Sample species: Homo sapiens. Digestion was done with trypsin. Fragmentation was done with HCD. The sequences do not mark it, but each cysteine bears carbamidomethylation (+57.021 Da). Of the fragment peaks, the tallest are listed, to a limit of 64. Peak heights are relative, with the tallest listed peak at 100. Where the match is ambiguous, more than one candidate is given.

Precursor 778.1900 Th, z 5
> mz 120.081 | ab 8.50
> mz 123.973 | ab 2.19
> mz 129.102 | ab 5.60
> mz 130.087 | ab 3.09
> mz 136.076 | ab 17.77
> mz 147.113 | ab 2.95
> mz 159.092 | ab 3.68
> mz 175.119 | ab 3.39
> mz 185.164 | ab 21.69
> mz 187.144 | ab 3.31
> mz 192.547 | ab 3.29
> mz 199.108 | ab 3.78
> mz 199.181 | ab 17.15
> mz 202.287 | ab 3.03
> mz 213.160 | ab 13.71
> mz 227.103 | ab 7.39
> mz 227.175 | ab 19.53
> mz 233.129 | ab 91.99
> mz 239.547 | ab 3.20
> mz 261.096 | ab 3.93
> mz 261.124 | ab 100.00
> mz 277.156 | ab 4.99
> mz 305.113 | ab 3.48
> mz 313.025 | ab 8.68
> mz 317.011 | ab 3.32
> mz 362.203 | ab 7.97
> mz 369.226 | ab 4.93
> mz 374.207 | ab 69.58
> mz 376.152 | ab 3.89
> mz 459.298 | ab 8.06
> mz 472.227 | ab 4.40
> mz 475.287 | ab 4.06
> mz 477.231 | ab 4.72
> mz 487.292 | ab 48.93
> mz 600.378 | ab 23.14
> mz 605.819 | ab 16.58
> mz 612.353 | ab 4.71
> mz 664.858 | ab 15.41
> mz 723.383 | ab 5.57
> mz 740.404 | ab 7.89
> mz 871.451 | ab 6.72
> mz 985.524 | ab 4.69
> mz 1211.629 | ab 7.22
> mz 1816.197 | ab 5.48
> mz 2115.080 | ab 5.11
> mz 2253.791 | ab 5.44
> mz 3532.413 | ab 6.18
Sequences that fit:
  PYLLISTQIRM[Oxidation]EVGPTMVGDEQSDPELMQHLGASK (prob. 45%)
  PYLLISTQIRMEVGPTM[Oxidation]VGDEQSDPELMQHLGASK (prob. 40%)
Too few site-determining ions to place the modification firmly.
Protein match: GTP cyclohydrolase 1 feedback regulatory protein (GCHFR, P30047); Organism: Homo sapiens; Neutral mass: 3885.914 Da
Peak identities (top candidate):
y1-H2O+ 129.102
y1-NH3+ 130.087
Y immonium 136.076
y1+ 147.113
internal PT 199.108
internal LL-CO 199.181
internal PE 227.103
internal LL 227.175
a2+ 233.129
b2+ 261.124
internal YL 277.156
y4+ 362.203
b3+ 374.207
internal M[Oxidation]EV 376.152
a4+ 459.298
y5+ 475.287
b4+ 487.292
b5+ 600.378
y11++ 605.819
y6+ 612.353
y7-NH3+ 723.383
y7+ 740.404
y8+ 871.451